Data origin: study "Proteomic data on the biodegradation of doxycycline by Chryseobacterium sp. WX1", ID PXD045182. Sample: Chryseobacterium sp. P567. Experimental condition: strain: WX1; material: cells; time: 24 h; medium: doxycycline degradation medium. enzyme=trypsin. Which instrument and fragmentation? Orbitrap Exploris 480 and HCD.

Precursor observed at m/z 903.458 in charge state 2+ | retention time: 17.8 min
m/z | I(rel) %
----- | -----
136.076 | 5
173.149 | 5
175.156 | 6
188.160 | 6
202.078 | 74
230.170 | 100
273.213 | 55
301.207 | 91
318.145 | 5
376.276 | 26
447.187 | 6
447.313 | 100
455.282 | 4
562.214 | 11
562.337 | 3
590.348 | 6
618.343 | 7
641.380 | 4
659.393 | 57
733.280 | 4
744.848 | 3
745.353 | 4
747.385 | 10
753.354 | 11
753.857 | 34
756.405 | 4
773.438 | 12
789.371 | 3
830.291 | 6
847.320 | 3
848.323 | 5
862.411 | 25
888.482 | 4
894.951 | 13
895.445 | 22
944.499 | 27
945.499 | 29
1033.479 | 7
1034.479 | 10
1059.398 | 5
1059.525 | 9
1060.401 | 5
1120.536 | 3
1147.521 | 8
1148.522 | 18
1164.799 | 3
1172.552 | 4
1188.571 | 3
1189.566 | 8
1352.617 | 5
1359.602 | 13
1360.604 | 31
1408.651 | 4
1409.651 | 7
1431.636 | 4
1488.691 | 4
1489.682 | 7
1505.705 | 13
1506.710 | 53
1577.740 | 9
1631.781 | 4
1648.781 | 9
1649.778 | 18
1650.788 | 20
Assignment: [TMT6plex]-APGYEDGNNPDAK[TMT6plex]
Conf.: confident, 99%
Mods: a TMT 6/10/11-plex tag on the N-terminus and a TMT 6/10/11-plex tag on K13 | Formula: C72[13C]8H122N18[15N]2O27 | Theoretical neutral mass: 1804.8997 Da | Share of listed intensity explained: 66% | Backbone bonds with an ion: 11 of 12 | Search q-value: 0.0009 | Neutral mass: 1804.901 Da | Cleavage: one end was not made by the enzyme
What each peak is: immonium Y = 136.076, intact tag = 230.170, a1 = 273.213, b1 = 301.207, int. PGY = 318.145, y1 = 376.276, int. PGYE = 447.187, y2 = 447.313, b3 = 455.282, int. PGYED = 562.214, y3 = 562.337, a4 = 590.348, b4 = 618.343, y4-H2O = 641.380, y4 = 659.393, y12-NH3++ = 744.848, y12-NH3++ 13C = 745.353, b5 = 747.385, y12++ = 753.354, y5-NH3 = 756.405, y5 = 773.438, b6 = 862.411, precursor-NH3++ = 894.951, precursor-NH3++ 13C = 895.445, y7 = 944.499, y7 13C = 945.499, b8 = 1033.479, y8 = 1059.525, b9 = 1147.521, y9 = 1188.571, b11 = 1359.602, y11 = 1408.651, y12-NH3 = 1488.691, y12-NH3 13C = 1489.682, y12 = 1505.705